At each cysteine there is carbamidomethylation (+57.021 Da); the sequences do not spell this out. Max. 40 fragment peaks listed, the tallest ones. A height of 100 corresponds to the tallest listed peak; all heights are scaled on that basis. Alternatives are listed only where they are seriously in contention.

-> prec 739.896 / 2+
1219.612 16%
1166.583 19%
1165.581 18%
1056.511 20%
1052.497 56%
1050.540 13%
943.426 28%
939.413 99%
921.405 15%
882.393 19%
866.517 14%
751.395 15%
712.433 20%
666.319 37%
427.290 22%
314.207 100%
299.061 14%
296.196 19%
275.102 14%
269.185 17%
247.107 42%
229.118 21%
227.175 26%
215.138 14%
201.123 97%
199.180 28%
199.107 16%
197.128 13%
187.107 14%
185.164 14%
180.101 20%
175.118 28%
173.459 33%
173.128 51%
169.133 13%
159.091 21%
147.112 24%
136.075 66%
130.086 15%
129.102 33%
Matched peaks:
mz,ion
175.118,y1 +R
666.319,y6
882.393,y8 +TD
939.413,y9 +G
1052.497,y10 +L
1165.581,y11 +L
201.123,b2 +SL
314.207,b3 +L
427.290,b4 +L
921.405,y9-H2O
296.196,b3-H2O
173.128,a2
199.180,internal LL-CO
227.175,internal LL
1166.583,y11 M+1
Possible identities:
#1 SLLLLGTDTGEFGR (50%)
#2 SILLLGTDTGEFGR (50%)
I/L variants: identical fragment masses.
Observed mass: 1477.777 Da

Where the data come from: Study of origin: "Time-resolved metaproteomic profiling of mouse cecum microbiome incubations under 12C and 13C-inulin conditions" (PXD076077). The digesting enzyme was trypsin. MS2 spectra: HCD, acquired on Orbitrap Fusion.